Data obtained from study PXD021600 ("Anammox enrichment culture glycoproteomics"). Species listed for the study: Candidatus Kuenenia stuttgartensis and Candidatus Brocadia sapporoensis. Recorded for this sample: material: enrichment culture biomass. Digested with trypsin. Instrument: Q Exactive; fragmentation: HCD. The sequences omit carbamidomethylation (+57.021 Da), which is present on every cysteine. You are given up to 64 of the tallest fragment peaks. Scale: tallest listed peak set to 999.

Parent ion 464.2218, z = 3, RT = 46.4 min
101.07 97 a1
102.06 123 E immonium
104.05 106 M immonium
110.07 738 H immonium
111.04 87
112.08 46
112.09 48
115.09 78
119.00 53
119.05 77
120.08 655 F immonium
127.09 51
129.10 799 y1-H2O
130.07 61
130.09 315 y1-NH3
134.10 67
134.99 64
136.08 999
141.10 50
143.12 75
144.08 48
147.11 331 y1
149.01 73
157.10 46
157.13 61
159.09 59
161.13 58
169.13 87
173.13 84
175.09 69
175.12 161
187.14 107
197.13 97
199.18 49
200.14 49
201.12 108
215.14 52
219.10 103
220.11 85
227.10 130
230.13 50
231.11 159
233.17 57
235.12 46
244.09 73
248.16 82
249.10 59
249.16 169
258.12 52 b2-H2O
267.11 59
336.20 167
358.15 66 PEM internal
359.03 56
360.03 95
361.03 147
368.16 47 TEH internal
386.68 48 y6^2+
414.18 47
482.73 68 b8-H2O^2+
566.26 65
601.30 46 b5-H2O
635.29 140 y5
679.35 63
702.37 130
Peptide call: QFLTEHPEMMK (0.90)
Mods: none | Molecular formula: C61H95N15O18S2 | Calculated mass: 1389.6421 Da | Precursor mass error: +1.1 ppm | Bonds covered: 3 of 10 | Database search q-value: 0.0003 | Measured neutral mass: 1389.644 Da | Order not fixed by the main ion series: Q1-E5, P7-M10